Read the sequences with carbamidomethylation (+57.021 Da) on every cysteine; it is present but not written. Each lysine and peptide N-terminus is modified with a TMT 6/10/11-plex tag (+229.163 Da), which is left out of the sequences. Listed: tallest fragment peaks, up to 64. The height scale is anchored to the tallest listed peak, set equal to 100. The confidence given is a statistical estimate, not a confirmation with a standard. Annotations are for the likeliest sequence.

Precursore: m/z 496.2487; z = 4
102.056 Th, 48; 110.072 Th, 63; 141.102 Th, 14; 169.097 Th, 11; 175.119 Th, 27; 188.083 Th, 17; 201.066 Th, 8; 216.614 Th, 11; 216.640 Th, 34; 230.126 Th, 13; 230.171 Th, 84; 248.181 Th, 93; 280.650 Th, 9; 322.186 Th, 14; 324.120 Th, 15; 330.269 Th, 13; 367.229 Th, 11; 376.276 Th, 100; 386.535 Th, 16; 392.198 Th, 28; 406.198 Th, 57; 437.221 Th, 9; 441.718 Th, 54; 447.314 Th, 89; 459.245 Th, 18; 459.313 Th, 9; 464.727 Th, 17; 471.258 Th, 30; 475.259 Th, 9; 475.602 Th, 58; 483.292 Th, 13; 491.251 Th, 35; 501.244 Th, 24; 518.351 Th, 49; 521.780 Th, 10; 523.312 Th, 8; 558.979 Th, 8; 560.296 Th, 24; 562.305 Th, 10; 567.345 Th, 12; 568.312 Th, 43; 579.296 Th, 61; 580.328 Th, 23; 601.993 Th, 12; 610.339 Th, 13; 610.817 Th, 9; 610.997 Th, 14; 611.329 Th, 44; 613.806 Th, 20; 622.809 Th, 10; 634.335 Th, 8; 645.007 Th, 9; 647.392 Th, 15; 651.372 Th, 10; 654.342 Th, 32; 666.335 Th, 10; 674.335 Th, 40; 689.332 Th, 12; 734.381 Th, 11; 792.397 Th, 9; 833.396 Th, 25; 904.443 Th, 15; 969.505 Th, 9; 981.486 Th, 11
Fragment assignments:
175.119  y(1) +R
322.186  y(2) +F
459.245  y(3) +H
230.126  y(3) 2+
280.650  y(4) 2+ +T
689.332  y(5) +E
833.396  y(7) +GS
904.443  y(8) +A
501.244  y(9) 2+ +P
560.296  b(3) +NES
674.335  b(5) +GG
406.198  b(6) 2+ +H
441.718  b(7) 2+ +A
981.486  b(8) +V
491.251  b(8) 2+
102.056  immonium E
110.072  immonium H
230.171  intact tag
Rank 1: NESGGHAVPAGSETHFR (confident, 99%)
Calculated mass: 1980.9605 Da
Explained intensity: 35%
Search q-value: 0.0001
Precursor neutral mass: 1980.966 Da

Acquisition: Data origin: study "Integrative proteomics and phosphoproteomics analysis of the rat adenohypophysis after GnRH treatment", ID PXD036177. The biological source of the sample is Rattus norvegicus. Recorded for this sample: material: adenohypophysis; multiplexed conditions: negative control and GnRH (gonadorelin) treated. Proteolysis: trypsin. Fragmentation was carried out by HCD, with Q Exactive HF as the instrument.